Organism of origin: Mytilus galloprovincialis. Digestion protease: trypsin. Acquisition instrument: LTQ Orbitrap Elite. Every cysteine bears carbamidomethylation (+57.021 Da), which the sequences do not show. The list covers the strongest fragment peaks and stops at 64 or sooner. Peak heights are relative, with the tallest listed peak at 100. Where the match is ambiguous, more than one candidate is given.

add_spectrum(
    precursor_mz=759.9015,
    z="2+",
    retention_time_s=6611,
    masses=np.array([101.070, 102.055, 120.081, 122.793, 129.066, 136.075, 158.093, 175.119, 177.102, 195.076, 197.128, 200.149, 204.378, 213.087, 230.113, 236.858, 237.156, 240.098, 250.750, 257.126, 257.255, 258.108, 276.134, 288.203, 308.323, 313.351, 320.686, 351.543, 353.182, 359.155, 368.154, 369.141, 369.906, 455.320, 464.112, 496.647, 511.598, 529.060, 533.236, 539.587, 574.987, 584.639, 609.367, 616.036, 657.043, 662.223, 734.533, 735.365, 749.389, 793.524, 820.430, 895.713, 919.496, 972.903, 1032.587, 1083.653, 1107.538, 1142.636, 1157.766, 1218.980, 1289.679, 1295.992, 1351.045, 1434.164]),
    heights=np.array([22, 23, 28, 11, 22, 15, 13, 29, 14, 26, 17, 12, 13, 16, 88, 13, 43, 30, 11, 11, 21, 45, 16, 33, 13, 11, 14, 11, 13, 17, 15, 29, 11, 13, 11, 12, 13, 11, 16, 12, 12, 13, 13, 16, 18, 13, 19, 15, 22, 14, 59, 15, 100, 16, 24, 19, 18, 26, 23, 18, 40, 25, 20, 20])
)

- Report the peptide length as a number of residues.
  13 residues.

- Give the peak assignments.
    919.496 y8
  230.113 b2
  820.430 y7
  1289.679 y11
  288.203 y2
  175.119 y1
  120.081 Imm-F
  1142.636 y10-H2O
  1032.587 y9
  102.055 Imm-E
  101.070 Imm-Q
  749.389 y6
  359.155 b3
  276.134 AGF internal
  213.087 b2-NH3
  158.093 y1-NH3

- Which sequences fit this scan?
  1. TQEQIVAGFQELR, probability 99%

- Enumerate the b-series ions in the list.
  b2 and b3.

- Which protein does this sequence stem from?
  Prefoldin subunit 2 (MGAL_10B003478, A0A8B6BNH3), residues 9 to 21.